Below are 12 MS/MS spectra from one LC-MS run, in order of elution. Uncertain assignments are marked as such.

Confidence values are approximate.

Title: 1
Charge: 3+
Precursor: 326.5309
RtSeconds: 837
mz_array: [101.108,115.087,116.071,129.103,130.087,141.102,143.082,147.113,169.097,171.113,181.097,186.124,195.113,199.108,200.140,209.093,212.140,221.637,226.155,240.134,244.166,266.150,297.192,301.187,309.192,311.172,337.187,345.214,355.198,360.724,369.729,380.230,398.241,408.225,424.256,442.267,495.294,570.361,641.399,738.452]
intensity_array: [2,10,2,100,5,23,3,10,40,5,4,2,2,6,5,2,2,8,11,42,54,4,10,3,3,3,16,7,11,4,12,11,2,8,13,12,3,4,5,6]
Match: PAAPAKPTPK
Assignment confidence: fairly high, 90%
Mods: none
Elemental formula: C45H76N12O12
Bond coverage: 8 of 9
Observed mass: 976.571 Da
Residues the ladder does not order: P1-A2
Fragment assignments:
m/z 147.11: y1
m/z 244.17: y2
m/z 345.21: y3
m/z 442.27: y4
m/z 221.64: y4^2+
m/z 570.36: y5
m/z 641.40: y6
m/z 738.45: y7
m/z 369.73: y7^2+
m/z 169.10: b2
m/z 240.13: b3
m/z 337.19: b4
m/z 408.23: b5
m/z 129.10: y1-H2O
m/z 130.09: y1-NH3
m/z 226.16: y2-H2O
m/z 424.26: y4-H2O
m/z 360.72: y7-H2O^2+
m/z 141.10: a2
m/z 212.14: a3
m/z 309.19: a4
m/z 380.23: a5
m/z 115.09: internal-AA-CO
m/z 143.08: internal-AA
m/z 171.11: internal-PT-CO
m/z 181.10: internal-PT-H2O
m/z 199.11: internal-PT
m/z 200.14: internal-AK
m/z 297.19: internal-PAK
m/z 311.17: internal-AAPA
m/z 398.24: internal-AKPT
m/z 495.29: internal-PAKPT
m/z 101.11: immonium K

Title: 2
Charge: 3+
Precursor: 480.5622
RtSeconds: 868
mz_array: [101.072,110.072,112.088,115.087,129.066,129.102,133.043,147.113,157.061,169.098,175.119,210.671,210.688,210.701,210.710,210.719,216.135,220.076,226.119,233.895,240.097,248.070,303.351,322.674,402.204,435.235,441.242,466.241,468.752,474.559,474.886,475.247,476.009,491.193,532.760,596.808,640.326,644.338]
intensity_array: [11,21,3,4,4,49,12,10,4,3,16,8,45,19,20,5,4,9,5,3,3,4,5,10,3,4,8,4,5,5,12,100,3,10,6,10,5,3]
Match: C(cam)SKDPSSSRPYR
Assignment confidence: fairly high, 95%
Mods: carbamidomethylation on C1
Elemental formula: C58H94N20O21S
Bond coverage: 6 of 11
Observed mass: 1438.665 Da
Residues the ladder does not order: P5-R9, P10-Y11
Fragment assignments:
m/z 175.12: y1
m/z 435.24: y3
m/z 475.25: y8^2+
m/z 532.76: y9^2+
m/z 596.81: y10^2+
m/z 640.33: y11^2+
m/z 248.07: b2
m/z 491.19: b4
m/z 466.24: y8-H2O^2+
m/z 133.04: a1
m/z 220.08: a2
m/z 474.56: p-H2O^3+
m/z 474.89: p-NH3^3+
m/z 216.14: internal-SK
m/z 112.09: immonium R-NH3

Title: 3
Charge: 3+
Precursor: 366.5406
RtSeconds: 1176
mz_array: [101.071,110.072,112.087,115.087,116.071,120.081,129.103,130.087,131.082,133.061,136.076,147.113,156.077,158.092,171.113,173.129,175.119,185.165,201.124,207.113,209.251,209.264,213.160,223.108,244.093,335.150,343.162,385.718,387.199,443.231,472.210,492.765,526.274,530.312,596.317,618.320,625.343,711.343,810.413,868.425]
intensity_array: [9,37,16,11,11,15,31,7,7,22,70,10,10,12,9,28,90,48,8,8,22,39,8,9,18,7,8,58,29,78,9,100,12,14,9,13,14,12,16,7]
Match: not identified
Observed mass: 1096.600 Da

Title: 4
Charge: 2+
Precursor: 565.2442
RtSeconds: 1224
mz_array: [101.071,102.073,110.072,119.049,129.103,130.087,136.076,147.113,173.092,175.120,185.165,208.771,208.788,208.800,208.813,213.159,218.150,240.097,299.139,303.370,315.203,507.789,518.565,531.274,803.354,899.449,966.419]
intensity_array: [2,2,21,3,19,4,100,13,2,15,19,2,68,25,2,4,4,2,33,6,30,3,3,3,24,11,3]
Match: YYGSDNDPAK
Assignment confidence: fairly high, 90%
Mods: none
Elemental formula: C49H68N12O19
Bond coverage: 5 of 9
Observed mass: 1128.474 Da
Residues the ladder does not order: G3-D7
Fragment assignments:
m/z 147.11: y1
m/z 218.15: y2
m/z 315.20: y3
m/z 803.35: y8
m/z 966.42: y9
m/z 129.10: y1-H2O
m/z 130.09: y1-NH3
m/z 299.14: a2
m/z 136.08: immonium Y

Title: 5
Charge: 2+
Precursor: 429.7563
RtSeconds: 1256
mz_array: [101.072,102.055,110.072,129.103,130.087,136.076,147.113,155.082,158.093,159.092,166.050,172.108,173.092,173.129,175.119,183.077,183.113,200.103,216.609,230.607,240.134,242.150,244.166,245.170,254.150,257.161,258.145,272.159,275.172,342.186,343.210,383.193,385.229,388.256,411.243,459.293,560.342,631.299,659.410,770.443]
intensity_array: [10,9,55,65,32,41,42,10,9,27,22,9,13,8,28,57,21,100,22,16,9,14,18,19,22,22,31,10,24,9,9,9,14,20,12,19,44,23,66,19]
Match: ASIGAALQK
Assignment confidence: fairly high, 90%
Mods: none
Elemental formula: C37H67N11O12
Bond coverage: 5 of 8
Observed mass: 857.498 Da
Residues the ladder does not order: A1-I3, G4-A5
Fragment assignments:
m/z 147.11: y1
m/z 275.17: y2
m/z 388.26: y3
m/z 459.29: y4
m/z 272.16: b3
m/z 129.10: y1-H2O
m/z 130.09: y1-NH3
m/z 257.16: y2-H2O
m/z 258.15: y2-NH3
m/z 770.44: y8-NH3
m/z 385.23: y8-H2O^2+
m/z 254.15: b3-H2O
m/z 244.17: a3
m/z 200.10: internal-GAA
m/z 242.15: internal-IGA
m/z 101.07: immonium Q

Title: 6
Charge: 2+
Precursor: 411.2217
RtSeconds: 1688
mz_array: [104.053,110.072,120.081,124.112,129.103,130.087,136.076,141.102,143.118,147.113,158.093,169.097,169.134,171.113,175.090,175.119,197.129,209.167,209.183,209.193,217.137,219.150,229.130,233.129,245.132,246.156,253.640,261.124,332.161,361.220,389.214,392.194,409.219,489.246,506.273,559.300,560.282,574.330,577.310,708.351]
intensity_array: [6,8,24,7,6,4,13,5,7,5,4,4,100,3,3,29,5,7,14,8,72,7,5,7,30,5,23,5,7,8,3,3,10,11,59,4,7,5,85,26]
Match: IMSLMAR
Assignment confidence: fairly high, 85%
Alternatives: other [very low, 15%]
Mods: none
Elemental formula: C34H64N10O9S2
Bond coverage: 5 of 6
Species: Macrostomum lignano
Observed mass: 820.429 Da
Residues the ladder does not order: L4-M5
Fragment assignments:
m/z 175.12: y1
m/z 246.16: y2
m/z 577.31: y5
m/z 708.35: y6
m/z 245.13: b2
m/z 332.16: b3
m/z 158.09: y1-NH3
m/z 229.13: y2-NH3
m/z 559.30: y5-H2O
m/z 560.28: y5-NH3
m/z 217.14: a2
m/z 104.05: immonium M

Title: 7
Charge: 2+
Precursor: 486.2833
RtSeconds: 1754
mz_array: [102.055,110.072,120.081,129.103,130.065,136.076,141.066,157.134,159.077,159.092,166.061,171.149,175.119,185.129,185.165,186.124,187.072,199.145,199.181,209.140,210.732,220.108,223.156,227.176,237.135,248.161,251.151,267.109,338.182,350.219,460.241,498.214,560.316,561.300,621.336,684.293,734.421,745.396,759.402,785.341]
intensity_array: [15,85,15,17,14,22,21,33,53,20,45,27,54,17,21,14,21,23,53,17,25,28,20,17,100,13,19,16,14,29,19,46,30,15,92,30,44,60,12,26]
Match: LLGQGGASLR
Assignment confidence: low, 40%
Alternatives: other [low, 60%]
Observed mass: 970.552 Da
Fragment assignments:
m/z 175.12: y1
m/z 560.32: y6
m/z 745.40: y8
m/z 227.18: b2
m/z 199.18: a2

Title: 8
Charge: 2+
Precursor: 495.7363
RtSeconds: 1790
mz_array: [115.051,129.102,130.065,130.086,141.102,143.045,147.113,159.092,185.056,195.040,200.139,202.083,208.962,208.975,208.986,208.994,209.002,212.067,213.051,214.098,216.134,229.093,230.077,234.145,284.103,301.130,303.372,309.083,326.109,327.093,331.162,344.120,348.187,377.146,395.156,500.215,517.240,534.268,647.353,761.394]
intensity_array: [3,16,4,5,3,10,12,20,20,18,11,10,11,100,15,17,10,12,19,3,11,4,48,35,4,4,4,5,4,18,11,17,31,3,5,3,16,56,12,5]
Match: unknown
Observed mass: 989.458 Da

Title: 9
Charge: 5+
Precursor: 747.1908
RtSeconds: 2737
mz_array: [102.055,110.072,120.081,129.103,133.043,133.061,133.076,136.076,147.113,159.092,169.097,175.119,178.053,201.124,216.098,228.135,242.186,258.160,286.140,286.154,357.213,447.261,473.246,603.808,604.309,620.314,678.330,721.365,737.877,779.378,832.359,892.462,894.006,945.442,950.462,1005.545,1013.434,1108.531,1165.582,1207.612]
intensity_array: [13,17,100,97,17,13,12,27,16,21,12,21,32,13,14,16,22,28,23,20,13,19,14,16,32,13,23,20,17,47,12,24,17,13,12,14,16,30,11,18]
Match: LKPAFVKPHGTITAANASFLTDGASAC(cam)LLTTEETAK
Assignment confidence: low, 60%
Alternatives: other [low, 40%]
Observed mass: 3730.918 Da
Fragment assignments:
m/z 147.11: y1
m/z 678.33: y6
m/z 779.38: y7
m/z 892.46: y8
m/z 1005.55: y9
m/z 1165.58: y10
m/z 242.19: b2
m/z 129.10: y1-H2O
m/z 201.12: y2-NH3
m/z 894.01: b18-H2O^2+
m/z 216.10: internal-GAS
m/z 357.21: internal-ITAA
m/z 102.06: immonium E
m/z 110.07: immonium H
m/z 120.08: immonium F
m/z 133.04: immonium C(cam)

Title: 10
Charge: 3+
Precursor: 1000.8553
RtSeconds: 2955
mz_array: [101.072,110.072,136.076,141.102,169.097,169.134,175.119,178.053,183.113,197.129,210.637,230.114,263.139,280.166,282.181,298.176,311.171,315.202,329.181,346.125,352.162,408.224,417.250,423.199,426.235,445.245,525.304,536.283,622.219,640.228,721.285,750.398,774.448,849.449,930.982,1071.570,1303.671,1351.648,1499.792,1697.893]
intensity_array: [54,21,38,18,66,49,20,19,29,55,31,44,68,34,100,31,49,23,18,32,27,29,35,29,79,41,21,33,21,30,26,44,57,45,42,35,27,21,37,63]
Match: unidentified
Observed mass: 2999.544 Da

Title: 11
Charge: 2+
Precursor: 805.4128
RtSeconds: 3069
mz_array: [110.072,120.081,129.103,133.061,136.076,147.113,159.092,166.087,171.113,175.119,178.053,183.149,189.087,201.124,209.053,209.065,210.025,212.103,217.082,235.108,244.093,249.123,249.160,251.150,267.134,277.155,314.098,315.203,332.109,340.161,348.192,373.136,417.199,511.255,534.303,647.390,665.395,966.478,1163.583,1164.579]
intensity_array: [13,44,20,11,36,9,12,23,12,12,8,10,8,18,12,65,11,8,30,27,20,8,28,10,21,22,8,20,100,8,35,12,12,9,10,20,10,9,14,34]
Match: no reliable match
Observed mass: 1608.811 Da

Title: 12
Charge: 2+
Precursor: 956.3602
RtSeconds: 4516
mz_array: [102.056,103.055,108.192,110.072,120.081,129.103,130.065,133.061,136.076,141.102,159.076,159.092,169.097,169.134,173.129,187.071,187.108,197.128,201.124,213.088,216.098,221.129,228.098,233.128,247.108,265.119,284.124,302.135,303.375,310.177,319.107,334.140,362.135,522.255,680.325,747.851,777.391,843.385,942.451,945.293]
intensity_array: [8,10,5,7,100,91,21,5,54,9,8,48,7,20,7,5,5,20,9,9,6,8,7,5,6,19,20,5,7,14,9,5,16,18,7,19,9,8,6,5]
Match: no confident match
Observed mass: 1910.706 Da

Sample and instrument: The origin of the sample is Macrostomum lignano. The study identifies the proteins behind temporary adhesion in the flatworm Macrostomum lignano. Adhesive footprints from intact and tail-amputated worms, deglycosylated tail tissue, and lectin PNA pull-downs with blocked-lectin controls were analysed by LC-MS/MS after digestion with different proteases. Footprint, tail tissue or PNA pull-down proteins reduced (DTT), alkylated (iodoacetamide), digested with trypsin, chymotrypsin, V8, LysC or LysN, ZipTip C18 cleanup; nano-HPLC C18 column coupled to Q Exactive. Sample conditions: strain: DV1; material: tail tissue; extract: deglycosylated. Digestion: trypsin. Fragment spectra were generated by HCD and measured on Q Exactive.